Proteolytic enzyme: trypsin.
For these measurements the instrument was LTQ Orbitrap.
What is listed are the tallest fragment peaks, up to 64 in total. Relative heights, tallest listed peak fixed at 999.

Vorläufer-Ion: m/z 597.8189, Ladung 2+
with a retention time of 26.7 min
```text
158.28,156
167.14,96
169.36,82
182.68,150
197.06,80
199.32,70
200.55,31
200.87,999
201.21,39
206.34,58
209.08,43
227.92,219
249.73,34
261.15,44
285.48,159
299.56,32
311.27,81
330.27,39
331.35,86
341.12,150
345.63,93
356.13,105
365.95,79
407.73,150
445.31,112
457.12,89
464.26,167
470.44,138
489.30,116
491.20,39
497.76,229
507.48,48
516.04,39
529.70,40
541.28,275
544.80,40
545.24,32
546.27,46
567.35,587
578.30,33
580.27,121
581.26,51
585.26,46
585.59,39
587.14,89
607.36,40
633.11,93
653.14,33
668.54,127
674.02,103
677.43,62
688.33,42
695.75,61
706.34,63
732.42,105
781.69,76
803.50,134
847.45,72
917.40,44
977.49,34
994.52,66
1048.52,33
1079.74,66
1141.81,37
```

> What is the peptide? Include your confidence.
LSFDKDASIAK
Probability: 99%

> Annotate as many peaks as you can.
541.28,y10++
497.76,y9++
489.30,y5
732.42,y7
847.45,y8
994.52,y9
706.34,b6
688.33,b6-H2O
977.49,b9
1048.52,b10

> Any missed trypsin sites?
Number missed: 1, directly after K5.

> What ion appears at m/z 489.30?
You are looking at y5 at m/z 489.30, which corresponds to the last 5 residues (ASIAK), charge 1+.

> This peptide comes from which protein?
Transaldolase (Q1HPK3), residues 111 to 121.